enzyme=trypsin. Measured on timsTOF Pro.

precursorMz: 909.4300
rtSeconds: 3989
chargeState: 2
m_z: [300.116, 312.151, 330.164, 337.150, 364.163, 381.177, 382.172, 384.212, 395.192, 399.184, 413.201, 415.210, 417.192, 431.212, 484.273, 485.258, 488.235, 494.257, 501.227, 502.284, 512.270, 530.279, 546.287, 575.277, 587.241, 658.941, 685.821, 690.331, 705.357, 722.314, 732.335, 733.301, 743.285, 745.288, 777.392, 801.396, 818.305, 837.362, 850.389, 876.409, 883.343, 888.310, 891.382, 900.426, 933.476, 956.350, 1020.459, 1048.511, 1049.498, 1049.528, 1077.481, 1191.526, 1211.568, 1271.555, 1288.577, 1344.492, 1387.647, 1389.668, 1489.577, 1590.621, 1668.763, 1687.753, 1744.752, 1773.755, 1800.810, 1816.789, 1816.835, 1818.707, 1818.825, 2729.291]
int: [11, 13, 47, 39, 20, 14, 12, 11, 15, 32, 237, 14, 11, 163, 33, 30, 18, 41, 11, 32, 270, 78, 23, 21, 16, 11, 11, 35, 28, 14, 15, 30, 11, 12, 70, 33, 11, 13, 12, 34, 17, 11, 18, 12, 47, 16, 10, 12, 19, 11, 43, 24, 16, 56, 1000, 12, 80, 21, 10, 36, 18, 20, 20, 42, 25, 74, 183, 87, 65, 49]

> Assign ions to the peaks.
690.331: y(6)
876.409: y(7)
1020.459: y(9)
1077.481: y(10)
1191.526: y(11)
1288.577: y(12)
1387.647: y(13)
801.396: y(15)++
330.164: b(3)
431.212: b(4)
530.279: b(5)
1271.555: y(12)-NH3
685.821: y(13)-NH3++
312.151: b(3)-H2O
413.201: b(4)-H2O
512.270: b(5)-H2O
502.284: a(5)
900.426: precursor-H2O++

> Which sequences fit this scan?
#1 SELTVPNGGSWGSWGQR (99%)